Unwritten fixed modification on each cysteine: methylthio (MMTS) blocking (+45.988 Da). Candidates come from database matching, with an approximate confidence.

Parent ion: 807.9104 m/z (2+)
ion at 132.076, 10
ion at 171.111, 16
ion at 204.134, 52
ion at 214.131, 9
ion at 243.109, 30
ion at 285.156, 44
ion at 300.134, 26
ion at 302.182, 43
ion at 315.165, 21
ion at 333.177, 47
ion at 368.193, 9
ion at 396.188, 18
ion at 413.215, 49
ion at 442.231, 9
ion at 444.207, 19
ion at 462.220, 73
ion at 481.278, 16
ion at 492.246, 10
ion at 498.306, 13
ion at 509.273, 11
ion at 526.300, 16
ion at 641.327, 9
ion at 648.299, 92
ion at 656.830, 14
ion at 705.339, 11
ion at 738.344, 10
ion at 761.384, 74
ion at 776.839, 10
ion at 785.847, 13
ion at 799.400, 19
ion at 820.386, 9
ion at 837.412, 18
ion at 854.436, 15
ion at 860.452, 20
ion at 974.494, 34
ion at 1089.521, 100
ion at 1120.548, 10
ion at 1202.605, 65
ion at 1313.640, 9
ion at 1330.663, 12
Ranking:
#1 LGNQLDNVLWEEGK	very strong
Modified residues: none
Chemical formula: C71H111N19O24
Calculated monoisotopic mass: 1613.8049 Da
Cleavages seen: 11 of 13
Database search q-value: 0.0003
Source protein: Venom allergen/ancylostoma secreted protein-like 3 isoform 1 (G4XWX0)
Position in protein: 179-192
Protein's organism: Heligmosomoides polygyrus
Precursor neutral mass: 1613.806 Da
Peaks accounted for:
* 171.111 = b2+
* 204.134 = y2+
* 243.109 = int(NQ)
* 285.156 = b3+
* 315.165 = y3-H2O+
* 333.177 = y3+
* 396.188 = b4-NH3+
* 413.215 = b4+
* 442.231 = int(LDNV)
* 444.207 = y4-H2O+
* 462.220 = y4+
* 498.306 = a5+
* 509.273 = b5-NH3+
* 526.300 = b5+
* 641.327 = b6+
* 648.299 = y5+
* 656.830 = y11-H2O++
* 738.344 = b7-NH3+
* 761.384 = y6+
* 799.400 = prec-NH3++
* 837.412 = b8-NH3+
* 854.436 = b8+
* 860.452 = y7+
* 974.494 = y8+
* 1089.521 = y9+
* 1202.605 = y10+
* 1313.640 = y11-NH3+
* 1330.663 = y11+

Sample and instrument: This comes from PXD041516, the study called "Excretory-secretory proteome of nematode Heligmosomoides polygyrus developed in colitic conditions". Sampled organism(s): Heligmosomoides polygyrus bakeri. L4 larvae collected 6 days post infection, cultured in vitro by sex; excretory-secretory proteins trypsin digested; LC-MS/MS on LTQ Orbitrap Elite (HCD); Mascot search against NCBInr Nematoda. Sample conditions: material: excretory-secretory products; time: L4 stage (6 days post infection). Digestion of the proteins employed trypsin. Data acquired on LTQ Orbitrap Elite.